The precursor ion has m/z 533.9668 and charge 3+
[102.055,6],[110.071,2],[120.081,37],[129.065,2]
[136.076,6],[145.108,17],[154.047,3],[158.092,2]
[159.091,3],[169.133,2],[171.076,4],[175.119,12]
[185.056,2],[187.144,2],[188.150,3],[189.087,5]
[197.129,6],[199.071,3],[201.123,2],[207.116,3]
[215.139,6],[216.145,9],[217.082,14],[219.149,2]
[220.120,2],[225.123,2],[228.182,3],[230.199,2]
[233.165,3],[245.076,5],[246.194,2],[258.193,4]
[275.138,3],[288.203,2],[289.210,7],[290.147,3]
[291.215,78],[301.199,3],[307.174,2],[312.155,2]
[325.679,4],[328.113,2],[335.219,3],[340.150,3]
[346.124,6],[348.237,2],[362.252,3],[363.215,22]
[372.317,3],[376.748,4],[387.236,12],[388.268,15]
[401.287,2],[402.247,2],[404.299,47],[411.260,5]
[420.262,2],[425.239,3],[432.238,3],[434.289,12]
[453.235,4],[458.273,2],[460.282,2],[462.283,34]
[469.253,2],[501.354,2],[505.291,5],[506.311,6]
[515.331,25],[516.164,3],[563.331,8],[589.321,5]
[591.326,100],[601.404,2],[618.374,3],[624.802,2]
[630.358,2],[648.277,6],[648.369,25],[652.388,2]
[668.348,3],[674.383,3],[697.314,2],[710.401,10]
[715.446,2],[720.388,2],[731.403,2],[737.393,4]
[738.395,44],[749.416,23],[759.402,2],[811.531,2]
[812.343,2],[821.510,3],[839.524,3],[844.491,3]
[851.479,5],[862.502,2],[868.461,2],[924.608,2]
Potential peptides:
- [+144.1021]-AFVEFLTDEIK[+144.1021] | 0.99
Modifications: an iTRAQ 4-plex tag on the N-terminus and an iTRAQ 4-plex tag on K11
Monoisotopic mass: 1598.8799 Da
Precursor mass error: -0.9 ppm
Matched intensity: 72%
Bond coverage: 9 of 10
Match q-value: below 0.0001
Source protein: Complement component 1 Q subcomponent-binding protein, mitochondrial (C1qbp, O35658)
Neutral mass: 1598.879 Da
Interpreted peaks: immonium E 102.055, immonium F 120.081, cleaved tag 145.108, int. LT-CO 187.144, a1 188.150, int. TD-CO 189.087, int. LT-H2O 197.129, int. TD-H2O 199.071, int. LT 215.139, b1 216.145, int. TD 217.082, int. DE 245.076, y1 291.215, int. TDE-H2O 328.113, a2 335.219, int. TDE 346.124, b2 363.215, y2 404.299, a3 434.289, b3 462.283, y7 2+ 505.291, y3-H2O 515.331, a4 563.331, b4 591.326, y4-H2O 630.358, y4 648.369, a5 710.401, b5-H2O 720.388, y5-H2O 731.403, b5 738.395, y5 749.416, y6-H2O 844.491, b6 851.479, y6 862.502

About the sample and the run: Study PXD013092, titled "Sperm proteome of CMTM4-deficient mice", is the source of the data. Sample species: Mus musculus. Sample details: material: sperm; itraq mix: Cmtm4 knockout and wild type. Protein cleavage by trypsin. Source instrument: Q Exactive.